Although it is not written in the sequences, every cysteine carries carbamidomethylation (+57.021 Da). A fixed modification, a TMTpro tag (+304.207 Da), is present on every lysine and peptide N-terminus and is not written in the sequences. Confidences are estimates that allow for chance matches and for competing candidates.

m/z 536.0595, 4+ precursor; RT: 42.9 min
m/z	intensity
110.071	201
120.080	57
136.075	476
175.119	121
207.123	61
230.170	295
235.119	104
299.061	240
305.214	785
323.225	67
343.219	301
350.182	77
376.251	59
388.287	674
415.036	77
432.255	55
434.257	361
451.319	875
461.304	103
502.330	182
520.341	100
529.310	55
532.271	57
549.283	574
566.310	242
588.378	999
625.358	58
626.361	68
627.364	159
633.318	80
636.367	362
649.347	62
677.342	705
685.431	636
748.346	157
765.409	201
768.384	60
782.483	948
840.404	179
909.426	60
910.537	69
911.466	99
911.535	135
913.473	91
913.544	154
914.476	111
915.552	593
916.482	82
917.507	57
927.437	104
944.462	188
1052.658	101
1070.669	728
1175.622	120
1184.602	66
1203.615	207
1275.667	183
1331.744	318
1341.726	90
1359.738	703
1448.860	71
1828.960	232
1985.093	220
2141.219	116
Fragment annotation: [(110.071, "immonium H"), (136.075, "immonium Y"), (207.123, "internal-PH-CO"), (235.119, "internal-PH"), (305.214, "whole tag"), (343.219, "y3^2+"), (434.257, "b1"), (451.319, "y1"), (502.330, "internal-SK-H2O"), (520.341, "internal-SK"), (549.283, "b2"), (588.378, "y2"), (649.347, "a3"), (677.342, "b3"), (685.431, "y3"), (782.483, "y4"), (840.404, "b4"), (909.426, "b5-H2O"), (927.437, "b5"), (1331.744, "a6"), (1341.726, "b6-H2O"), (1359.738, "b6"), (2141.219, "p")]
Putative peptide: EDQYSKPPHK - 99%
Cleavages seen: 9 of 9
Protein: Fibronectin type III domain-containing protein 3B (Fndc3b, Q6NWW9)
Position in protein: 184-193
Species: Mus musculus
Measured neutral mass: 2140.209 Da
Order not fixed by the main ion series: none

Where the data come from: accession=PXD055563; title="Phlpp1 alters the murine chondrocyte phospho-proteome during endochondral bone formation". The sample derives from Mus musculus. Recorded for this sample: material: chondrocytes; extract: total protein (unenriched); fraction: 04. The proteins had been digested by trypsin. Measurements were performed with Orbitrap Fusion Lumos as the instrument.